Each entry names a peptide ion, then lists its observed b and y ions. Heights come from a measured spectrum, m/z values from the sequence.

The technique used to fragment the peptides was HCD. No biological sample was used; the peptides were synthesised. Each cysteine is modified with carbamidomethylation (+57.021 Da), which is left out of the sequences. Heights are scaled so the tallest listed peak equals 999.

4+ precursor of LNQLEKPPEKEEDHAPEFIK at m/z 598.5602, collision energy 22
• 147.113,16 "y1"
• 228.134,79 "b2"
• 317.184,14 "y5^2"
• 352.703,6 "y6^2"
• 356.193,49 "b3"
• 421.232,17 "y7^2"
• 469.277,19 "b4"
• 478.745,22 "y8^2"
• 479.252,6 "b12^3"
• 555.942,39 "y14^3"
• 563.281,54 "b14^3"
• 586.960,96 "b15^3"
• 598.320,999 "b5"
• 633.361,63 "y5"
• 641.655,69 "y16^3"
• 679.349,146 "y17^3"
• 704.398,20 "y6"
• 711.348,10 "b18^3"
• 718.375,10 "b12^2"
• 722.036,229 "y18^3"
• 736.357,8 "y12^2"
• 749.043,18 "b19^3"
• 760.050,106 "y19^3"
• 775.888,12 "b13^2"
• 784.883,16 "y13^2"
• 833.410,18 "y14^2"
• 879.936,8 "b15^2"
• 1066.518,7 "b18^2"

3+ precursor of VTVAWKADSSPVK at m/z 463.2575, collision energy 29
• 147.113,166 "y1"
• 201.123,414 "b2"
• 246.181,16 "y2"
• 300.192,16 "b3"
• 343.234,103 "y3"
• 371.229,17 "b4"
• 416.232,144 "y8^2"
• 430.266,27 "y4"
• 509.272,362 "y9^2"
• 517.298,145 "y5"
• 544.790,724 "y10^2"
• 594.325,999 "y11^2"
• 632.325,120 "y6"
• 644.848,744 "y12^2"
• 703.362,413 "y7"
• 831.457,251 "y8"
• 1017.536,85 "y9"
• 1088.573,76 "y10"

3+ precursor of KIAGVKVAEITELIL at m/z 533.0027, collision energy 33
• 132.102,999 "y1"
• 242.186,76 "b2"
• 245.186,245 "y2"
• 299.208,8 "b6^2"
• 313.223,65 "b3"
• 370.245,9 "b4"
• 384.261,9 "b8^2"
• 448.782,50 "b9^2"
• 469.313,304 "b5"
• 505.324,108 "b10^2"
• 555.848,148 "b11^2"
• 620.369,774 "b12^2"
• 676.911,262 "b13^2"
• 696.477,39 "b7"
• 733.453,15 "b14^2"
• 767.514,32 "b8"
• 896.556,58 "b9"
• 1009.640,94 "b10"
• 1110.688,22 "b11"
• 1239.731,62 "b12"
• 1352.815,10 "b13"

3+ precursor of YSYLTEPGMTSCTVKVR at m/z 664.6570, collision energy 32
• 175.119,42 "y1"
• 251.103,128 "b2"
• 274.187,30 "y2"
• 381.718,7 "y6^2"
• 402.282,32 "y3"
• 414.166,60 "b3"
• 425.234,5 "y7^2"
• 475.758,25 "y8^2"
• 501.351,19 "y4"
• 527.250,6 "b4"
• 541.278,26 "y9^2"
• 569.789,59 "y10^2"
• 602.398,27 "y5"
• 618.315,999 "y11^2"
• 682.837,55 "y12^2"
• 733.361,103 "y13^2"
• 762.429,36 "y6"
• 789.903,75 "y14^2"
• 849.461,103 "y7"
• 871.434,50 "y15^2"
• 914.950,24 "y16^2"
• 950.509,114 "y8"
• 1081.549,35 "y9"
• 1138.571,49 "y10"
• 1235.624,181 "y11"
• 1364.666,8 "y12"